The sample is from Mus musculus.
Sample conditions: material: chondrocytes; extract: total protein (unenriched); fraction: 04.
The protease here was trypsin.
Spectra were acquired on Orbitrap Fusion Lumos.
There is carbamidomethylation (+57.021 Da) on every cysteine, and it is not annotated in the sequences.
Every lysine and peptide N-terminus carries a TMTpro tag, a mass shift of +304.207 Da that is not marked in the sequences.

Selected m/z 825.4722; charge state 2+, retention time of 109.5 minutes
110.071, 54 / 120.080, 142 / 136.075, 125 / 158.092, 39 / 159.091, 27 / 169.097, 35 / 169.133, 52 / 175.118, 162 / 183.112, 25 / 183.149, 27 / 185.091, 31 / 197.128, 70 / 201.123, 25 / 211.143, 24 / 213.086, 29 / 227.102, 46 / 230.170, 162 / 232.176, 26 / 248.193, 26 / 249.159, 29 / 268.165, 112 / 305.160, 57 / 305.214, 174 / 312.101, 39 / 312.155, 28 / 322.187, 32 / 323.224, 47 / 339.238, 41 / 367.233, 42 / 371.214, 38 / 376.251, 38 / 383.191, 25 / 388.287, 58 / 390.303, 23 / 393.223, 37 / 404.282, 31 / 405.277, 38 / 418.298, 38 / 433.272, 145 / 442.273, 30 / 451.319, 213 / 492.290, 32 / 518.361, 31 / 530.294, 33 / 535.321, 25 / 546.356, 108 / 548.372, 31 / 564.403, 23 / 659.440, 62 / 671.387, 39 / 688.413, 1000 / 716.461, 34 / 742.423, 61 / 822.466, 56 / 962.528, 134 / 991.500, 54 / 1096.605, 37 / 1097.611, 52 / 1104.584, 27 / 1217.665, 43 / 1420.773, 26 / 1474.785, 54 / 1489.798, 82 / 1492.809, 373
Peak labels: y(6) (688.41), cleaved tag (305.21), y(1) (175.12), b(1) (433.27), imm F (120.08), b(6) (962.53), int(PVA) (268.17), b(2) (546.36), int(PV) (197.13), b(3) (659.44), y(2)-NH3 (305.16), y(9) (991.50), int(PV-CO) (169.13), y(11) (1217.67), int(PVAV) (367.23), y(6)-NH3 (671.39), y(1)-NH3 (158.09), a(1) (405.28), b(4) (716.46), y(2) (322.19), y(4) (492.29), int(DP-CO) (185.09), a(2) (518.36), int(DP) (213.09), int(DPV) (312.16), y(10) (1104.58), int(DPVA) (383.19)
Peptide candidates:
1) QLIGMDPVAVFR | 99%
Precursor error: +0.2 ppm | Intensity explained: 56% | Backbone bonds with an ion: 8 of 11 | From protein: Unconventional myosin-IXb (Myo9b, Q9QY06) | Species: Mus musculus | Residues whose order the peaks leave open: M5-D6, P7-V8, A9-V10